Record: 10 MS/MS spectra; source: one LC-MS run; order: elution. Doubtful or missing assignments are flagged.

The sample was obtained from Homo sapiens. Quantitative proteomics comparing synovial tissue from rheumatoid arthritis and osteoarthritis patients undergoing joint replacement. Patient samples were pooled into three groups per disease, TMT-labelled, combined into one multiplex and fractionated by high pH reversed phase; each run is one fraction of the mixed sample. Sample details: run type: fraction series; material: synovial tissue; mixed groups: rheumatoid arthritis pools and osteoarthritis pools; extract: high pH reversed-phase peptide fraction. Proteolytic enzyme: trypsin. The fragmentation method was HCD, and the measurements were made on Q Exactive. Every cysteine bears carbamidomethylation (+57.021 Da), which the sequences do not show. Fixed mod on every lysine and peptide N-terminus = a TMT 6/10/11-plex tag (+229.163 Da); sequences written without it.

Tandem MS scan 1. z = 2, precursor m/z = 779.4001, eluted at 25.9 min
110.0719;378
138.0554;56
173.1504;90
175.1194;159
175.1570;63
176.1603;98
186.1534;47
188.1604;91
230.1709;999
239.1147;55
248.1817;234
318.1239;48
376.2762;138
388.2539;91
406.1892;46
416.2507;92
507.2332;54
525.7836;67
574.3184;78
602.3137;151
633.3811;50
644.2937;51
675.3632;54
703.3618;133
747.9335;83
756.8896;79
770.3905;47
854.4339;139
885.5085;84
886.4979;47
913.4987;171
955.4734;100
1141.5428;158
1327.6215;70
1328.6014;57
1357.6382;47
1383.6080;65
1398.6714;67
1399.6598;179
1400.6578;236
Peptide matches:
  WGETPLHTACR selected as M+1, secure
Modified residues: only the fixed ones
Intensity explained: 63%
From protein: Rabankyrin-5 (ANKFY1, Q9P2R3)
Interpreted peaks:
175.1194,y1
406.1892,y3
507.2332,y4
644.2937,y5
854.4339,y7
955.4734,y8
1141.5428,y10
416.2507,b1
602.3137,b3
703.3618,b4
913.4987,b6
525.7836,b7(2+)
318.1239,y2-17
388.2539,a1
574.3184,a3
675.3632,a4
885.5085,a6
770.3905,parent-17(2+)
110.0719,H immonium
230.1709,whole tag

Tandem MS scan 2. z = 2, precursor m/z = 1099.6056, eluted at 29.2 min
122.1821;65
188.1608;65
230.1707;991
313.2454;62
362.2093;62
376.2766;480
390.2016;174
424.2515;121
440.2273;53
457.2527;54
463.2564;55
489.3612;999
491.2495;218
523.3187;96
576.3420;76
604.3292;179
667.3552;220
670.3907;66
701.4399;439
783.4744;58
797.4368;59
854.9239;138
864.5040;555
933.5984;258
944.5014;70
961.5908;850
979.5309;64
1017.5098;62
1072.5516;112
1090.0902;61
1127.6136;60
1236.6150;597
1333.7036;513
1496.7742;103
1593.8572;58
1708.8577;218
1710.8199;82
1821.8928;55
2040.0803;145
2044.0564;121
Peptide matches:
  CTLKPCDYPDIK selected as M+1, secure
Modified residues: only the fixed ones
Intensity explained: 84%
From protein: Complement factor H (CFH, P08603)
Interpreted peaks:
376.2766,y1
489.3612,y2
701.4399,y4
864.5040,y5
979.5309,y6
1236.6150,y8
797.4368,y9(2+)
390.2016,b1
491.2495,b2
604.3292,b3
961.5908,b4
1333.7036,b7
667.3552,b7(2+)
1496.7742,b8
1708.8577,b10
854.9239,b10(2+)
362.2093,a1
463.2564,a2
576.3420,a3
933.5984,a4
1090.0902,parent-18(2+)
230.1707,whole tag

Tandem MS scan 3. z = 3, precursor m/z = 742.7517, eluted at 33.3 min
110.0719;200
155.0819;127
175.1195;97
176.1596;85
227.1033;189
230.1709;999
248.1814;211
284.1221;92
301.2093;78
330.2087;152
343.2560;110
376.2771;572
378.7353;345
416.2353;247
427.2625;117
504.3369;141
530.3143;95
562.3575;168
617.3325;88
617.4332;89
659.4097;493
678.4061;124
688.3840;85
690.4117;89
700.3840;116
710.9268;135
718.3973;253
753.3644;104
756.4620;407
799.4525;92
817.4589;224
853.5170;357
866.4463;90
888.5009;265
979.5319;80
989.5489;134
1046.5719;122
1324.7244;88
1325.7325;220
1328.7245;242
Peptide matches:
  TQASTVATGPEVPPPWK selected as M+2, secure
Modified residues: only the fixed ones
Intensity explained: 67%
From protein: Titin (TTN, Q8WZ42)
Interpreted peaks:
376.2771,y1
562.3575,y2
659.4097,y3
330.2087,y3(2+)
756.4620,y4
378.7353,y4(2+)
853.5170,y5
427.2625,y5(2+)
530.3143,b3
718.3973,b5
817.4589,b6
888.5009,b7
989.5489,b8
1046.5719,b9
700.3840,b5-18
799.4525,b6-18
155.0819,internal-GP
227.1033,internal-PE
617.3325,internal-PEVPPP
230.1709,whole tag

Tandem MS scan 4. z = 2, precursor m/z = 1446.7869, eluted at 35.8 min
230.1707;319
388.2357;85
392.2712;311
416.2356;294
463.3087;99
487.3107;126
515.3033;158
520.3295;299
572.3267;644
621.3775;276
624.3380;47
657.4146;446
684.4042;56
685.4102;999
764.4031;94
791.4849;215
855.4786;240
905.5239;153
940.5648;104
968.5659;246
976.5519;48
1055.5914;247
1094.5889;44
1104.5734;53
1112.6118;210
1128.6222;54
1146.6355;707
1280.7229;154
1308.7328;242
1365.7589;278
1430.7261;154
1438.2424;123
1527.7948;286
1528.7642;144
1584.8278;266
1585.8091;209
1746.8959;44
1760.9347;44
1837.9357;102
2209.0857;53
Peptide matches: unassigned

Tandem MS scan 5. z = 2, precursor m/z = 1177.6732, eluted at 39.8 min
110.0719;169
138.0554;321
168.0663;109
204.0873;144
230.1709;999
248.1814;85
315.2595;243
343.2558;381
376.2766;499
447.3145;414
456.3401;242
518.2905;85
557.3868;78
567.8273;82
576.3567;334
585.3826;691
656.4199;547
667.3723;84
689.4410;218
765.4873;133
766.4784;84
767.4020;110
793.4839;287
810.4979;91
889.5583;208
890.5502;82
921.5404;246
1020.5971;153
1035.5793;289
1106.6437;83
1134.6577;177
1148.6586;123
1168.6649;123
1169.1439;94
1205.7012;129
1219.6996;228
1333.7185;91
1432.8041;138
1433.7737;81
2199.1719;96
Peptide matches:
  ILEAHQNVAQMSLIEAK selected as M+1, secure
Modified residues: only the fixed ones
Intensity explained: 84%
From protein: Fermitin family homolog 2 (FERMT2, Q96AC1)
Interpreted peaks:
376.2766,y1
447.3145,y2
576.3567,y3
689.4410,y4
889.5583,y6
1020.5971,y7
1148.6586,y8
1219.6996,y9
1432.8041,y11
343.2558,b1
456.3401,b2
585.3826,b3
656.4199,b4
793.4839,b5
921.5404,b6
1035.5793,b7
1134.6577,b8
567.8273,b8(2+)
1205.7012,b9
667.3723,b10(2+)
767.4020,b12-18(2+)
315.2595,a1
557.3868,a3
765.4873,a5
1168.6649,parent-17(2+)
110.0719,H immonium
230.1709,whole tag

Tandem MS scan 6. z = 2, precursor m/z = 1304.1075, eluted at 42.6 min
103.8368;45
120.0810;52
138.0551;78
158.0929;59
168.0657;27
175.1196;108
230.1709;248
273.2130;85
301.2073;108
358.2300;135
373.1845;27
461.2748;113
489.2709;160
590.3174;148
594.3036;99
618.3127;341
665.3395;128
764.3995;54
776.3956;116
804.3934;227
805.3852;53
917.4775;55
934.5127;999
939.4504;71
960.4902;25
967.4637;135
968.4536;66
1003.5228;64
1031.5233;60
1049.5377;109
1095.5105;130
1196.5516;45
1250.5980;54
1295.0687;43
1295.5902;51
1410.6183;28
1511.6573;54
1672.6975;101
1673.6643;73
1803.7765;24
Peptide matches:
  AGMEWYQTCSNN[Deamidated]GLVAGFQSR selected as M+1, probable
Modified residues: deamidation on N12
Intensity explained: 85%
From protein: Dermatopontin (DPT, Q07507)
Interpreted peaks:
175.1196,y1
594.3036,y5
665.3395,y6
764.3995,y7
934.5127,y9
1049.5377,y10
1250.5980,y12
301.2073,b1
358.2300,b2
489.2709,b3
618.3127,b4
804.3934,b5
967.4637,b6
1095.5105,b7
1196.5516,b8
1672.6975,b12
158.0929,y1-17
373.1845,y3-17
917.4775,y9-17
1031.5233,y10-18
273.2130,a1
461.2748,a3
590.3174,a4
776.3956,a5
120.0810,F immonium
230.1709,whole tag

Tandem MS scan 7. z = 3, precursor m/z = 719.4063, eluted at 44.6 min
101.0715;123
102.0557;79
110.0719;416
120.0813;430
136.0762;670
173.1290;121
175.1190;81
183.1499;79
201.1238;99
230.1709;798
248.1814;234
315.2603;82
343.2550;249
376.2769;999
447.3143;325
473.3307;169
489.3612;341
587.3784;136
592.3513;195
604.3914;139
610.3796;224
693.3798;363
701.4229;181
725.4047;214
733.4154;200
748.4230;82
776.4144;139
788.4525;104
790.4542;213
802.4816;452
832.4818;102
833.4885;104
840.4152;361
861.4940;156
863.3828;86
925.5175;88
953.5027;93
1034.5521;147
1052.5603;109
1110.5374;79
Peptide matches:
  LPFNTYSIQAGEDLK selected as M+2, secure
Modified residues: only the fixed ones
Intensity explained: 55%
From protein: Titin (TTN, Q8WZ42)
Interpreted peaks:
376.2769,y1
489.3612,y2
604.3914,y3
790.4542,y5
861.4940,y6
343.2550,b1
587.3784,b3
701.4229,b4
1052.5603,b7
1034.5521,b7-18
315.2603,a1
173.1290,internal-SI-28
201.1238,internal-SI
101.0715,Q immonium
102.0557,E immonium
120.0813,F immonium
136.0762,Y immonium
230.1709,whole tag

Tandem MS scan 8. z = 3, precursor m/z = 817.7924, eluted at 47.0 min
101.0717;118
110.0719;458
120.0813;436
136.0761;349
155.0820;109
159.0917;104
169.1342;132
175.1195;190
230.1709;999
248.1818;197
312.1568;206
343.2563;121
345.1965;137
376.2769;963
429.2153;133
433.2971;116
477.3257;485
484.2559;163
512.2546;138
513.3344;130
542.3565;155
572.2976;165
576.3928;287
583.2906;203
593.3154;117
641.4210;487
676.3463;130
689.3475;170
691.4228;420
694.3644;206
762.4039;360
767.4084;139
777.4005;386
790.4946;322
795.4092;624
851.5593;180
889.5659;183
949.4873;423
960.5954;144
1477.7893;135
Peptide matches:
  DTFTTPGPPYALAVVDVTK selected as M+1, secure
Modified residues: only the fixed ones
Intensity explained: 66%
From protein: Titin (TTN, Q8WZ42)
Interpreted peaks:
376.2769,y1
477.3257,y2
576.3928,y3
691.4228,y4
790.4946,y5
889.5659,y6
960.5954,y7
345.1965,b1
593.3154,b3
694.3644,b4
795.4092,b5
949.4873,b7
676.3463,b4-18
777.4005,b5-18
155.0820,internal-PG
429.2153,internal-PPYA
512.2546,internal-PGPPY
583.2906,internal-PGPPYA
120.0813,F immonium
136.0761,Y immonium
230.1709,whole tag

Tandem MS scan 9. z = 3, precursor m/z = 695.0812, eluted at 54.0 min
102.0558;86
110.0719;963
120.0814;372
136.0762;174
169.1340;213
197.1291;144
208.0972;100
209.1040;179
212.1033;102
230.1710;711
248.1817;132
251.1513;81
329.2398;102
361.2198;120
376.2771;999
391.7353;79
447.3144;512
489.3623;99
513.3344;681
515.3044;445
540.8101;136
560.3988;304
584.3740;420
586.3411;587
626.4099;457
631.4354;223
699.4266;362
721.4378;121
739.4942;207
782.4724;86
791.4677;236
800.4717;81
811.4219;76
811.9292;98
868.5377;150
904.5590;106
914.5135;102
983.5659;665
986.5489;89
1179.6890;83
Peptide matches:
  SPVLLEDPVLCALAK, secure
Modified residues: only the fixed ones
Intensity explained: 44%
Interpreted peaks:
376.2771,y1
447.3144,y2
560.3988,y3
631.4354,y4
791.4677,y5
904.5590,y6
626.4099,b4
739.4942,b5
868.5377,b6
983.5659,b7
1179.6890,b9
102.0558,E immonium
230.1710,whole tag

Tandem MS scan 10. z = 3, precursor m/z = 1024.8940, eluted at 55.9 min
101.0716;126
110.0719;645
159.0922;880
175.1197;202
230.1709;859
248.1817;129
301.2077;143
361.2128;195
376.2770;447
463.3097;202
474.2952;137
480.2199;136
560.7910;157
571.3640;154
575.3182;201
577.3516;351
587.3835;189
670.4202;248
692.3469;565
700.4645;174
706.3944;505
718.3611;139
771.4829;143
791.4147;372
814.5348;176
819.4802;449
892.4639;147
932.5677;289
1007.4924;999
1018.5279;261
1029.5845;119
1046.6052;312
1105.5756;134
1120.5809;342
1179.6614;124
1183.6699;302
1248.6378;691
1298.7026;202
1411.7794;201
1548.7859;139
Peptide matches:
  AFEN[Deamidated]VTDLQWLILDHNLLENSK selected as M+1, probable
Modified residues: deamidation on N4
Intensity explained: 76%
From protein: Lumican (LUM, P51884)
Interpreted peaks:
376.2770,y1
463.3097,y2
577.3516,y3
706.3944,y4
819.4802,y5
932.5677,y6
1046.6052,y7
1183.6699,y8
1298.7026,y9
1411.7794,y10
301.2077,b1
692.3469,b4
791.4147,b5
892.4639,b6
1007.4924,b7
1120.5809,b8
1248.6378,b9
1029.5845,y7-17
480.2199,internal-LDHN
101.0716,Q immonium
110.0719,H immonium
159.0922,W immonium
230.1709,whole tag